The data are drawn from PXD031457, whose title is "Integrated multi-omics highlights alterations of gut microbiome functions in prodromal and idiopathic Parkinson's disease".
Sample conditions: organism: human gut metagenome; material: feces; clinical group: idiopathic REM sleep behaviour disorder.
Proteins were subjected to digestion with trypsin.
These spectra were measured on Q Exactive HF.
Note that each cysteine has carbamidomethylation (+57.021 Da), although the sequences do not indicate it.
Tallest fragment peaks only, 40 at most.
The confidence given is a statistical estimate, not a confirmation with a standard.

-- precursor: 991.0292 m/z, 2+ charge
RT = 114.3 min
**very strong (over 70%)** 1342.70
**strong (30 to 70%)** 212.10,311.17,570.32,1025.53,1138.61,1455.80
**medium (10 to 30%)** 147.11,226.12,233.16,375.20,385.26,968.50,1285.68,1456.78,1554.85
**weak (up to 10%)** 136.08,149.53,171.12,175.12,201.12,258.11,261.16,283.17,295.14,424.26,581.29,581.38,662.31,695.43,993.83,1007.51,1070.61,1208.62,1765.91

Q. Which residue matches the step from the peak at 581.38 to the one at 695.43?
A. The gap comes to 114.05. The residue that fits is asparagine (N), residue mass 114.04.

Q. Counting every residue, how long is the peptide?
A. Peptide length = 19 residues.

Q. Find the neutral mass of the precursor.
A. 1980.044 Da; that is (m/z − 1.00728) times 2.

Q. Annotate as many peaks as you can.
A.
y1: 175.12
y3: 385.26
y5: 581.38
y6: 695.43
y9: 968.50
y10: 1025.53
y11: 1138.61
y12: 1285.68
y13: 1342.70
y14: 1455.80
y15: 1554.85
y10-H2O: 1007.51
b3-H2O: 295.14
internal PN: 212.10
internal FL-CO: 233.16
internal FL: 261.16
internal PNV: 311.17
internal GFLG: 375.20

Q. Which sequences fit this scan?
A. NTPNVIGFLGGSENPVPLR 0.99

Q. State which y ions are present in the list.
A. y1, y3, y5, y6, y9, y10, y11, y12, y13, y14 and y15.

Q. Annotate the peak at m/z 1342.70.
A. Peak at m/z 1342.70, assigned y13: the last 13 residues (GFLGGSENPVPLR), charge 1+.